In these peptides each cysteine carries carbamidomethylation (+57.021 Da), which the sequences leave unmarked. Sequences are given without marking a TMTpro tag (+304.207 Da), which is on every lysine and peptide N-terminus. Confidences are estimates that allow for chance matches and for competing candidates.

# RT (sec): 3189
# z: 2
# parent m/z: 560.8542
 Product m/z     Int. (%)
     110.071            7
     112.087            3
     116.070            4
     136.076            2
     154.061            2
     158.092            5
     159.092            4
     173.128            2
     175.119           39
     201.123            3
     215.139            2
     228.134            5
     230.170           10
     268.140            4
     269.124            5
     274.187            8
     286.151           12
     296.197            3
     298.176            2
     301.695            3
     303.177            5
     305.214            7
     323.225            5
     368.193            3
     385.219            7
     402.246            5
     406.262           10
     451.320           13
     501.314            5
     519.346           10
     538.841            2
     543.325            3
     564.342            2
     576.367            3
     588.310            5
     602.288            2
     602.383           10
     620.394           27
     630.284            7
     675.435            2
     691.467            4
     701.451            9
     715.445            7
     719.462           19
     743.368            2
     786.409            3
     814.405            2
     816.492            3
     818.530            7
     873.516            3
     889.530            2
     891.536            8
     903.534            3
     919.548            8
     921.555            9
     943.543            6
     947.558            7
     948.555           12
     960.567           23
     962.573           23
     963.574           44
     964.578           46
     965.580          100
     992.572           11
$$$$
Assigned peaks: 112.087 -> imm. R-NH3 | 158.092 -> y1-NH3+ | 175.119 -> y1+ | 286.151 -> y2-NH3+ | 303.177 -> y2+ | 305.214 -> whole tag | 385.219 -> y3-NH3+ | 402.246 -> y3+ | 406.262 -> b1+ | 501.314 -> y4+ | 519.346 -> b2+ | 602.383 -> b3-H2O+ | 620.394 -> b3+ | 691.467 -> a4+ | 701.451 -> b4-H2O+ | 715.445 -> y6+ | 719.462 -> b4+ | 818.530 -> b5+
Candidates, best first:
1) TITVVQR (99%)
Calculated monoisotopic mass: 1119.6936 Da
Backbone bonds with an ion: 6 of 6
Protein: Pre-mRNA-splicing factor RBM22 (Rbm22, Q8BHS3)
Species: Mus musculus
Order taken from the database: none

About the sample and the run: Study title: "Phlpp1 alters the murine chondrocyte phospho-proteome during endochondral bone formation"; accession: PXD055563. The sample under study is from Mus musculus. Recorded for this sample: material: chondrocytes; extract: total protein (unenriched); fraction: 06. The digest was prepared with trypsin. The instrument used was Orbitrap Fusion Lumos.